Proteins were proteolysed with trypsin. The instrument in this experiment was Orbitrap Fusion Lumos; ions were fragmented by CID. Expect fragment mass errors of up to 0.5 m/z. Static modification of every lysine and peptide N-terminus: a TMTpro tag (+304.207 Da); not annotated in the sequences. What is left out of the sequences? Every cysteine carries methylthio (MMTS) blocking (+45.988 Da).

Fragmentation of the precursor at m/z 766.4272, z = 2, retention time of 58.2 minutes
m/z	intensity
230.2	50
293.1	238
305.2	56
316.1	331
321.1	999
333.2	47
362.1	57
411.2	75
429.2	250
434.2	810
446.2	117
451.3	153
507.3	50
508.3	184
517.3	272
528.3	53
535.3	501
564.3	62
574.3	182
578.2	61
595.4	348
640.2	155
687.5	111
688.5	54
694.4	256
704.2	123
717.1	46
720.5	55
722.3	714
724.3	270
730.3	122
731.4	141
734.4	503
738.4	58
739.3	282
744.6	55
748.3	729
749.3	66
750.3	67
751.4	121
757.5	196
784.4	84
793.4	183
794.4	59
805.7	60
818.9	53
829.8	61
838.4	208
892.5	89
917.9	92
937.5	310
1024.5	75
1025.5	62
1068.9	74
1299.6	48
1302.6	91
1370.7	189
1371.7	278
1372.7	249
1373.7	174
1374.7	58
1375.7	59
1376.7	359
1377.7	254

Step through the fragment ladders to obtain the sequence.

The precursor has m/z 766.4272 and charge 2+, which gives a neutral mass of 1530.840 Da.

The y series goes from the C-terminus, and its starting value is water plus a proton (19.018):
y1 451.3: +432.3 = K(+304.21)
y2 508.3: +57.0 = G
y3 595.4: +87.1 = S
y4 694.4: +99.0 = V
y5 793.4: +99.0 = V
y6 892.5: +99.1 = V
Interval from the last y ion to the full peptide (MH+): 639.3 = a gap (could be C(+45.99) + W, after taking off the terminal +304.21, in either order)

b fragments, read from the N-terminus, starting with one proton (1.007):
b1 362.1: +361.1 = G with the terminal +304.21
b3 640.2: +278.1 = a gap (could be C(+45.99) + E, or D + Y, or F + M, or M + M(+15.99), in either order)
b4 739.3: +99.1 = V
b5 838.4: +99.1 = V
b6 937.5: +99.1 = V
b7 1024.5: +87.0 = S
Gap between the last b ion and the whole peptide (MH+, less water): 489.3 = a gap (could be G + K(+304.21), in either order)

These steps get as far as G[gap 278.1]VVVSGK, leaving the gaps open.

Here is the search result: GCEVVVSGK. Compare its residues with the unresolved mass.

C[Methylthio]E weighs 278.039, for the gap of 278.1.
Total: 1530.840 Da calculated, 1530.840 Da from the precursor.

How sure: confident, 99%
Peak annotations: 362.1 -> b(1), 434.2 -> y(1)-NH3, 451.3 -> y(1), 508.3 -> y(2), 578.2 -> y(3)-NH3, 595.4 -> y(3), 640.2 -> b(3), 694.4 -> y(4), 739.3 -> b(4), 757.5 -> parent-H2O^2, 793.4 -> y(5), 794.4 -> y(5) iso1, 838.4 -> b(5), 892.5 -> y(6), 937.5 -> b(6), 1024.5 -> b(7)